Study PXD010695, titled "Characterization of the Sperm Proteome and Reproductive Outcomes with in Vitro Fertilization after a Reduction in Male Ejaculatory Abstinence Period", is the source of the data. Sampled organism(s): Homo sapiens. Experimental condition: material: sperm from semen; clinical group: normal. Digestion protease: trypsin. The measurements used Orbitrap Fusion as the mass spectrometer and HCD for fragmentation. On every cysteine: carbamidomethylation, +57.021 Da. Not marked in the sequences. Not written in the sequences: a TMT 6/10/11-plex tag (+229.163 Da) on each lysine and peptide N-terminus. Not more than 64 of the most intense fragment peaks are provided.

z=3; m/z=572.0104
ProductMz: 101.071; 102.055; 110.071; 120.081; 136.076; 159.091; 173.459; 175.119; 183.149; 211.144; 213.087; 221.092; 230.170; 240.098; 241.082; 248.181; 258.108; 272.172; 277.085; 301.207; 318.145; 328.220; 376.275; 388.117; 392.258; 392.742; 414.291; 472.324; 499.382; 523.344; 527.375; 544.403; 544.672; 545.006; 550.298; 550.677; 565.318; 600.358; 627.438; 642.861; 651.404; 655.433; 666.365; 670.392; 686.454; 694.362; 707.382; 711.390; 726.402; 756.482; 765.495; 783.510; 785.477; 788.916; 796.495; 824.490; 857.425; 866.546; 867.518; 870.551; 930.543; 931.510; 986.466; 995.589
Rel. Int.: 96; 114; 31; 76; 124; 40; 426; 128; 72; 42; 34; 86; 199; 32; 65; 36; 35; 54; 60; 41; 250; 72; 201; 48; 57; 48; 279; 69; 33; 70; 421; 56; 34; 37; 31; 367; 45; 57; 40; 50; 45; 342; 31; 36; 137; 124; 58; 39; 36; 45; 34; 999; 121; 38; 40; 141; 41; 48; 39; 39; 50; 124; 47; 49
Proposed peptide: ALLQEM(ox)PLTALLR - confident, 99%
Theoretical neutral mass: 1713.0062 Da; Error: +1.9 ppm; Backbone bonds with an ion: 9 of 12; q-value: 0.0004; Protein: RNA-binding protein RO60 (RO60, P10155); Residues: 271-283; Protein's organism: Homo sapiens; Observed mass: 1713.009 Da; Order taken from the database: L8-T9, A10-L12
Peak assignments: 101.071 [imm. Q], 102.055 [imm. E], 175.119 [y1], 183.149 [int PL-CO], 211.144 [int PL], 230.170 [cleaved tag], 240.098 [int QE-H2O], 258.108 [int QE], 277.085 [int EM(ox)], 301.207 [b1], 392.258 [y7++], 414.291 [b2], 472.324 [y4], 499.382 [a3], 527.375 [b3], 550.677 [precursor-CH4SO+++], 627.438 [a4], 655.433 [b4], 686.454 [y6], 765.495 [y7-H2O], 783.510 [y7], 866.546 [y8-CH4SO], 867.518 [b6-CH4SO], 930.543 [y8], 931.510 [b6], 995.589 [y9-CH4SO]